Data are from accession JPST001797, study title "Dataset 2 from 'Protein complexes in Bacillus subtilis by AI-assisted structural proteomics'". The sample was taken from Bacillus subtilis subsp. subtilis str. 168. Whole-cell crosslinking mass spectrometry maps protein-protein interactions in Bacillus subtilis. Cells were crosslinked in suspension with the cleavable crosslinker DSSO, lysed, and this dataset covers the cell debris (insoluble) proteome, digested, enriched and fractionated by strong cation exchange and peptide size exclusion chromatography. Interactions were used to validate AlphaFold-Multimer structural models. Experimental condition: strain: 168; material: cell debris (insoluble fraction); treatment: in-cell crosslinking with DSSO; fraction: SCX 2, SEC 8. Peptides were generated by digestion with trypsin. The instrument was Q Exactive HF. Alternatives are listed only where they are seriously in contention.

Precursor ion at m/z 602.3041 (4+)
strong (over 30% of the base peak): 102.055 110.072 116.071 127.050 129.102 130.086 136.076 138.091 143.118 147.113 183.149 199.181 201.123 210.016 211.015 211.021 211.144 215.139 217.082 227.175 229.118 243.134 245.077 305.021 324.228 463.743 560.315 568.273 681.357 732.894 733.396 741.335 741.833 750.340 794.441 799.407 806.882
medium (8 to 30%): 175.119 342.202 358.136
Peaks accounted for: imm E = 102.055, imm H = 110.072, y1 = 175.119, int. PIL = 324.228, int. LID = 342.202, b4 = 358.136, y10++ = 463.743, y6 = 560.315, b6 = 568.273, b7 = 681.357, y15-H2O++ = 741.335, y15-NH3++ = 741.833, y15++ = 750.340, b8 = 794.441, y16++ = 806.882
Top hit: GDANPILLIDEDDVTAGHAASVGR
Confidence: 90%
Calculated mass: 2405.1823 Da; Mass error: +2.1 ppm; Bonds covered: 8 of 23; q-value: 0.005; Protein: Iron-sulfur cluster assembly protein SufD (sufD, O32165); Residues: 361-384; Protein's organism: Bacillus subtilis; Measured neutral mass: 2405.187 Da; Stretches of unproven order: G1-N4, P5-I6, D10-V14, T15-H18, A19-G23